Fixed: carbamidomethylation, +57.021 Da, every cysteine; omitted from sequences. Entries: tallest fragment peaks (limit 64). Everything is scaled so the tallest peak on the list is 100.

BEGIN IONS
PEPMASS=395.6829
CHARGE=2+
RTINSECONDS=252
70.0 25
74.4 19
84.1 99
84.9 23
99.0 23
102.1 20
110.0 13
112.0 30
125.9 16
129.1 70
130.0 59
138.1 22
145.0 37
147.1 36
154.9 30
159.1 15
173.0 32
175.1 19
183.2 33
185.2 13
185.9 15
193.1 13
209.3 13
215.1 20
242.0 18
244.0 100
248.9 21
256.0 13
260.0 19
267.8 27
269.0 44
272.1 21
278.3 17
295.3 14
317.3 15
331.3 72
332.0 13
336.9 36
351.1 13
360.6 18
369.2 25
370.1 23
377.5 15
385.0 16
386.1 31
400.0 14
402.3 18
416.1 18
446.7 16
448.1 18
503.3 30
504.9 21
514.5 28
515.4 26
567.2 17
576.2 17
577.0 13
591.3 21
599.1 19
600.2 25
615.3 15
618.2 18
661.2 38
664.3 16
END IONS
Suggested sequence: QDSESPK
Match confidence: 55%
Competing matches: GSEEGSPK (prob. 5%)
Different peptides fit this precursor.
Marked peaks under the best match: 70.0 immonium P, 129.1 y1-H2O, 147.1 y1, 244.0 b2 or y2, 331.3 y3 or b3

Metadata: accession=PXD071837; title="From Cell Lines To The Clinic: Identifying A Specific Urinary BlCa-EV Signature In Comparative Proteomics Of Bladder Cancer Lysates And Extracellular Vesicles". Sample organism: Homo sapiens. Digest: trypsin. Recorded with HCD fragmentation (instrument: Orbitrap Eclipse). Fragments were measured at unit resolution, so match them within 0.5 m/z.